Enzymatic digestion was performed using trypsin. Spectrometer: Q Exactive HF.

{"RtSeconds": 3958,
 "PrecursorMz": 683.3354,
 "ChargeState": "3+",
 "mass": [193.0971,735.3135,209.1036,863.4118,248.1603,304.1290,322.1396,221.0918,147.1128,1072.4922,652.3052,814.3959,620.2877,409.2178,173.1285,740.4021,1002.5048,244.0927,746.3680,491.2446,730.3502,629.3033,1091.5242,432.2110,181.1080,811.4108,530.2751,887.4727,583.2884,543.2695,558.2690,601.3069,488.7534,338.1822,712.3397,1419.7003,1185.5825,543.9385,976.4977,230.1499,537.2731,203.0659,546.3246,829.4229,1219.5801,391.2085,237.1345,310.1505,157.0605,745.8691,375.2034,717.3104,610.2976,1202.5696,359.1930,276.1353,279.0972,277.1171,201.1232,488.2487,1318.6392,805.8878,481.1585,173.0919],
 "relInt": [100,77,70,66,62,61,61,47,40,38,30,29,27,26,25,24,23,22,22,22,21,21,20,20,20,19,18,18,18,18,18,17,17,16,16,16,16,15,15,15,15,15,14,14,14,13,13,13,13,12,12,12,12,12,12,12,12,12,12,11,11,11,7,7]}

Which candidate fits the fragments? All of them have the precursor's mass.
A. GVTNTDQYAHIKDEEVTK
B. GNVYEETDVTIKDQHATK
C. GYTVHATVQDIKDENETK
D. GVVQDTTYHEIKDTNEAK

The answer is C. Matched ions (b and y): 2 for A, 2 for B, 24 for C and 1 for D.

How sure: near certain
Peak annotations: y1 at 147.1128 | int AT at 173.0919 | int TV-CO at 173.1285 | int HA-CO at 181.1080 | a2 at 193.0971 | int TV at 201.1232 | int HA at 209.1036 | b2 at 221.0918 | y2-H2O at 230.1499 | int VH at 237.1345 | int QD at 244.0927 | y2 at 248.1603 | b3-H2O at 304.1290 | int HAT at 310.1505 | b3 at 322.1396 | int TVH at 338.1822 | y3-H2O at 359.1930 | int TVHA at 409.2178 | y7^2 at 432.2110 | y8^2 at 488.7534 | y4 at 491.2446 | a5 at 530.2751 | b5 at 558.2690 | a6 at 601.3069 | y10^2 at 610.2976 | y5 at 620.2877 | b6 at 629.3033 | b7-H2O at 712.3397 | y6-H2O at 717.3104 | b7 at 730.3502 | y6 at 735.3135 | y13^2 at 745.8691 | y13^2 M+1 at 746.3680 | y14-NH3^2 at 805.8878 | b8-H2O at 811.4108 | y14^2 at 814.3959 | b8 at 829.4229 | y7 at 863.4118 | y8 at 976.4977 | b10 at 1072.4922 | y9 at 1091.5242 | b11 at 1185.5825 | y10-NH3 at 1202.5696 | y10 at 1219.5801 | y11 at 1318.6392 | y12 at 1419.7003